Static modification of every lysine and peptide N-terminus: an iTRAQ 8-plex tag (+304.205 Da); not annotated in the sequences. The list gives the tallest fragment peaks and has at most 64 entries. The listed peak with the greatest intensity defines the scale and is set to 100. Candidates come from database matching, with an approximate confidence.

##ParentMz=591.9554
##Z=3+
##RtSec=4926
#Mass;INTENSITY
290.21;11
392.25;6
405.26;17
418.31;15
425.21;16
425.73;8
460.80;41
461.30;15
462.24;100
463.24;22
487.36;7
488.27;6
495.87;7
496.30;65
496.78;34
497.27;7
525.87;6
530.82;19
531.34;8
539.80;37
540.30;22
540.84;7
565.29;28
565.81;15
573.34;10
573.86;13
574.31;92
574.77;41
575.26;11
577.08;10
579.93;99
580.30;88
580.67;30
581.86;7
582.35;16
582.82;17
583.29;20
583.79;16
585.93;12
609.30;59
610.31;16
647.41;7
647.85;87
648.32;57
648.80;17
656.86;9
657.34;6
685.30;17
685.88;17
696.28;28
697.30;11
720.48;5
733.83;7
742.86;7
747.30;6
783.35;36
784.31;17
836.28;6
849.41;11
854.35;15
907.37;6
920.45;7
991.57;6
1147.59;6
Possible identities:
1) LSSQEAASSFGDDR [very high, 99%]
Modified residues: only the fixed ones
Formula: C66[13C]7H116N21[15N]O29
Calculated mass: 1772.8484 Da
Precursor error: -2.3 ppm
Explained intensity: 50%
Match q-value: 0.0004
From protein: Propionyl-CoA carboxylase alpha chain, mitochondrial (PCCA, P05165)
Taxon: Homo sapiens
Fragment assignments: y2 290.21, y3 405.26, y4 462.24, y5 609.30, y6 696.28, y7 783.35, y7^2+ 392.25, y8 854.35, b1 418.31, b4 720.48, b5 849.41, b6 920.45, b7 991.57, b7^2+ 496.30, b8^2+ 539.80, b10^2+ 656.86, b11^2+ 685.30, b12^2+ 742.86, y8-H2O 836.28, y9-H2O 907.37, b8-H2O^2+ 530.82, b9-H2O 1147.59, b10-H2O^2+ 647.85, b12-H2O^2+ 733.83, b9-H2O^2+ or b3-H2O 574.31, p-H2O^3+ 585.93, y5 isotope 610.31, y6 isotope 697.30, y7 isotope 784.31

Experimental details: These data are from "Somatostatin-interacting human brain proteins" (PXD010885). Source species: Homo sapiens. The sample: material: brain frontal lobe extract; clinical group: non-dementia postmortem; extract: streptavidin affinity capture eluate with biotinylated somatostatin peptide baits; mixed baits: SST28, SST14, SST14Δ7–10 control. Protease for the digest: trypsin. Instrument used: Orbitrap Fusion ETD. Fragmentation used: CID. Fragment tolerance: 0.5 m/z.